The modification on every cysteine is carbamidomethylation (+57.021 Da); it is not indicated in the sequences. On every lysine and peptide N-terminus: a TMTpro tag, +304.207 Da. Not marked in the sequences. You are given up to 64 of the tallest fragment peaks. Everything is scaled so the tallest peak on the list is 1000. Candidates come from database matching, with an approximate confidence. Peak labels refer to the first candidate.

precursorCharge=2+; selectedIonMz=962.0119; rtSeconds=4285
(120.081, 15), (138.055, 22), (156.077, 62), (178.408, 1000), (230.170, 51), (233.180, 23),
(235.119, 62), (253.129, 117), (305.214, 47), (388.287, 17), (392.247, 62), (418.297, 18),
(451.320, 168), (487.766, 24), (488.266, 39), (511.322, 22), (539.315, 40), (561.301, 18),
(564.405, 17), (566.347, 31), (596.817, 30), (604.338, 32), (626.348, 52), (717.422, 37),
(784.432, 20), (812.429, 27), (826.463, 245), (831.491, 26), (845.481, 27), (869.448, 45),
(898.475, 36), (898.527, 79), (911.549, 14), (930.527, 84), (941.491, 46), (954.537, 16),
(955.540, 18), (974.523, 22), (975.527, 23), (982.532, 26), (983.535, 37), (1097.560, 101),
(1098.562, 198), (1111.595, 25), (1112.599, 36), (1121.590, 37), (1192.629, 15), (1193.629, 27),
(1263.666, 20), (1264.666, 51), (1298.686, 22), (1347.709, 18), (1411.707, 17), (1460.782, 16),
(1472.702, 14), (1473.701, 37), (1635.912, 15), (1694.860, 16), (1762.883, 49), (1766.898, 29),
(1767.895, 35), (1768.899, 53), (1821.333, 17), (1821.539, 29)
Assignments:
451.320 y1 +K
566.347 y2 +D
826.463 y4 +PY
941.491 y5 +D
1111.595 y7 +GI
392.247 b1 +S
539.315 b2 +F
626.348 b3 +S
812.429 b4 +W
869.448 b5 +G
982.532 b6 +I
1097.560 b7 +D
1472.702 b10 +PYD
511.322 a2
784.432 a4
954.537 a6
120.081 F immonium
305.214 whole tag
955.540 a6 iso1
Candidates:
1) SFSWGIDPYDK, probability 0.99
PTMs: only the fixed ones
Formula: C78[13C]14H133N15[15N]4O25
Error: +1.1 ppm
Intensity explained: 28%
Cleavages seen: 9 of 10
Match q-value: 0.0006
From protein: Sortilin-related receptor (SORL1, Q92673)
Residues: 250-260
Neutral mass: 1922.009 Da
Residues the ladder does not order: P8-Y9

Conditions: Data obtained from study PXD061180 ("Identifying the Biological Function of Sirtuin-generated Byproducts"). The biological source of the sample is Homo sapiens. Conditions of this sample: strain: HCT116; material: cell lysate; extract: soluble fraction after 48-58 °C heat gradient; multiplexed treatments: water control, O-acetyl-ADP-ribose, ADP-ribose, nicotinamide, NAD, AMP (1 mM each). The digest was prepared with trypsin. The measurements used Orbitrap Fusion Lumos as the mass spectrometer and HCD for fragmentation.